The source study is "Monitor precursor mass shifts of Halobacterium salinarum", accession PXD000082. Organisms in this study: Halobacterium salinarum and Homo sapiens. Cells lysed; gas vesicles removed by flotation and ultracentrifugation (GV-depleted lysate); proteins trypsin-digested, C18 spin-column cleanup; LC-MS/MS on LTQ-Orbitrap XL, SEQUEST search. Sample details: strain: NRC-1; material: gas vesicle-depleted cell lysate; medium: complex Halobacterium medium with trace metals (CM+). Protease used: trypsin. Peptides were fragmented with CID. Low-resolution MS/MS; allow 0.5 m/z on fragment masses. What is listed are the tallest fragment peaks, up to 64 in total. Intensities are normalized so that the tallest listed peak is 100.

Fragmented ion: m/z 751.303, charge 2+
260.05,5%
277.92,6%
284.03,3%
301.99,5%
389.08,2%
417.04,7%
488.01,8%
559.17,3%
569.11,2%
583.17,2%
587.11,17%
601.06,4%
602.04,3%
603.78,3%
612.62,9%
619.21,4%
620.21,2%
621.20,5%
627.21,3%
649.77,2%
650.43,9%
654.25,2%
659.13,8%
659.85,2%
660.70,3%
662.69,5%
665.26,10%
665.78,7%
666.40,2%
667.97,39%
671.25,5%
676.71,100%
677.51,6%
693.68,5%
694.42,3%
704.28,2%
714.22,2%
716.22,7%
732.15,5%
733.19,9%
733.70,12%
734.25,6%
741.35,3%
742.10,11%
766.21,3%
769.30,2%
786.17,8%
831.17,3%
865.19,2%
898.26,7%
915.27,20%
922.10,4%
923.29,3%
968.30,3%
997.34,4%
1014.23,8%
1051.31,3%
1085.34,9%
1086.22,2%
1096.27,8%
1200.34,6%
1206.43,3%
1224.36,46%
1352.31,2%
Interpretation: DWDAVEDHQQQM (prob. 99%)
Calculated monoisotopic mass: 1500.5940 Da | Cleavages seen: 11 of 11 | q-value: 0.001 | Order taken from the database: none
Peak identities: 676.71 -> b11^2+, 1224.36 -> b10, 915.27 -> y7, 587.11 -> b5, 742.10 -> prec-H2O^2+, 1085.34 -> y9, 612.62 -> b10^2+, 1014.23 -> y8, 488.01 -> b4, 1096.27 -> b9, 786.17 -> y6, 716.22 -> b6, 898.26 -> y7-NH3, 417.04 -> b3, 1200.34 -> y10, 277.92 -> y2, 301.99 -> b2, 693.68 -> y11^2+, 260.05 -> y2-H2O, 671.25 -> y5, 997.34 -> y8-NH3, 968.30 -> b8, 284.03 -> b2-H2O, 1206.43 -> b10-H2O, 831.17 -> b7, 559.17 -> a5, 1086.22 -> y9 M+1, 1352.31 -> b11, 569.11 -> b5-H2O